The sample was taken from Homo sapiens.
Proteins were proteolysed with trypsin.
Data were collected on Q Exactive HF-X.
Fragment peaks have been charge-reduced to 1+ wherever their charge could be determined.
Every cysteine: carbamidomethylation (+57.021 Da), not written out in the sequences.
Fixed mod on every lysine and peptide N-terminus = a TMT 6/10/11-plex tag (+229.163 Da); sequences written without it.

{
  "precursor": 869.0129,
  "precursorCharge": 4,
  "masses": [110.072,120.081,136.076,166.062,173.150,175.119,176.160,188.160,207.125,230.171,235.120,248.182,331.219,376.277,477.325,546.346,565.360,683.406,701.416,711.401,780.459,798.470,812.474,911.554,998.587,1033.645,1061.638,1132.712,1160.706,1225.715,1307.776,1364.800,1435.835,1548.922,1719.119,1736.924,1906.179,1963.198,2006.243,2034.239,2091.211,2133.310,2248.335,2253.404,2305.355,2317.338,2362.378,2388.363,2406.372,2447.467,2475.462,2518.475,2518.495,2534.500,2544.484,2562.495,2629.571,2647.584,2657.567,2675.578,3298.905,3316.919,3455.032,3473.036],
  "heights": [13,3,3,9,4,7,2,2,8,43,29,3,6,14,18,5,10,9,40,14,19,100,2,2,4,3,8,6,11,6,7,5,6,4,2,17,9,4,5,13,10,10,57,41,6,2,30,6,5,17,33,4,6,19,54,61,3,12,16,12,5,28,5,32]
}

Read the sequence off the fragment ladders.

The neutral mass of the precursor (m/z 869.0129, 4+) is 3472.022 Da.

Start at 19.018 (water plus a proton) and follow the y series from the C-terminus:
y1 376.277: +357.259 = K(+229.16)
y2 477.325: +101.048 = T
y4 701.416: +224.091 = a mass that would fit H + S
y5 798.470: +97.054 = P
y6 911.554: +113.084 = L/I
y7 998.587: +87.033 = S
y ion 1225.715: +227.128 = a mass that would fit A + R, or L/I + N, or Q + V
Subtract the last y ion from the whole peptide (MH+): 2247.31 = an open gap

b series from the N-terminal end, starting value H+ (1.007):
b1 331.219: +330.212 = T with the terminal +229.16
b ion 1061.638: +730.419 = an open gap
b ion 1160.706: +99.068 = V
b ion 1307.776: +147.070 = F
b ion 1364.800: +57.024 = G
b ion 1435.835: +71.035 = A
b ion 1548.922: +113.087 = L/I
b ion 1906.179: +357.257 = K(+229.16)
b ion 1963.198: +57.019 = G
b ion 2034.239: +71.041 = A
b ion 2133.310: +99.071 = V
b ion 2248.335: +115.025 = D
b ion 2305.355: +57.020 = G
b ion 2362.378: +57.023 = G
b ion 2475.462: +113.084 = L/I
b ion 2562.495: +87.033 = S
b ion 2675.578: +113.083 = L/I

Reading, N- to C-terminus: T{730.419}VFGALKGAVDGGLSLP{224.091}TK (unresolved stretches are given as masses). L is written for L/I.

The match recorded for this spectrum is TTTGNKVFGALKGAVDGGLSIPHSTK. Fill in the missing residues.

TTGNK[TMT6plex] weighs 730.418, for the gap of 730.419.
HS weighs 224.091, for the gap of 224.091.
Peptide mass: 3472.022 Da (calculated).

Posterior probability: 99%
Fragment assignments: immonium H (110.072) | immonium F (120.081) | internal-PH-28 (207.125) | whole tag (230.171) | internal-PH (235.120) | b1 (331.219) | y1 (376.277) | y2 (477.325) | y3-18 (546.346) | y4-18 (683.406) | y4 (701.416) | y12-18^2+ (711.401) | y5-18 (780.459) | y5 (798.470) | y6 (911.554) | y7 (998.587) | a6 (1033.645) | b6 (1061.638) | a7 (1132.712) | b7 (1160.706) | y10 (1225.715) | b8 (1307.776) | b9 (1364.800) | b10 (1435.835) | b11 (1548.922) | b12 (1906.179) | b13 (1963.198) | a14 (2006.243) | b14 (2034.239) | b15 (2133.310) | b16 (2248.335) | b17 (2305.355) | b18 (2362.378) | a19 (2447.467) | b19 (2475.462) | a20 (2534.500) | b20-18 (2544.484) | b20 (2562.495) | a21 (2647.584) | b21-18 (2657.567) | b21 (2675.578) | parent (3473.036)